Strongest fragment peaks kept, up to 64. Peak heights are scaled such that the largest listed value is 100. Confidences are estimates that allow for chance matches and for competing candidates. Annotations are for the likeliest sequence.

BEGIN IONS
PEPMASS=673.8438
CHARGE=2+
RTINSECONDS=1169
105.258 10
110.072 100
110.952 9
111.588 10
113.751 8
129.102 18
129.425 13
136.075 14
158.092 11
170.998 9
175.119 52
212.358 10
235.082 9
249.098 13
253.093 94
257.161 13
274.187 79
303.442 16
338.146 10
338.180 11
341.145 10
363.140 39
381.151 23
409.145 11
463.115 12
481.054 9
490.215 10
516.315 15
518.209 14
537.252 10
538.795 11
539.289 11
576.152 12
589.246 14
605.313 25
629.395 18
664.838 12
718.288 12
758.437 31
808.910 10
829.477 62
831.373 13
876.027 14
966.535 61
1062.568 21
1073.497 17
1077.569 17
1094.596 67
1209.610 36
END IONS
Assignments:
ion	m/z
y1 +R	175.119
y2 +V	274.187
y4 +IE	516.315
y5 +I	629.395
y6 +E	758.437
y7 +A	829.477
y8 +H	966.535
y9 +Q	1094.596
y10 +D	1209.610
y10(2+)	605.313
b2 +HD	253.093
b3 +Q	381.151
b4 +H	518.209
b5 +A	589.246
b6 +E	718.288
b7 +I	831.373
b9 +IE	1073.497
b9(2+)	537.252
y1-NH3	158.092
y2-NH3	257.161
y9-NH3	1077.569
y9-H2O(2+)	538.795
y9-NH3(2+)	539.289
b2-H2O	235.082
b3-H2O	363.140
a4	490.215
p-H2O(2+)	664.838
internal HAE	338.146
imm. H	110.072
Proposed peptide: HDQHAEIIEVR
Confidence: 0.99
Modifications: none
Error: -0.6 ppm
Protein: Uncharacterized protein Rv2302 (Rv2302, P9WLD5)
Protein positions: 19-29
Organism: Mycobacterium tuberculosis

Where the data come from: The study covers Homo sapiens and Mycobacterium tuberculosis H37Rv. Experimental condition: material: exhaled breath condensate; extract: total protein, trypsin digest. Protein digestion was performed with trypsin. Instrument: Q Exactive HF-X.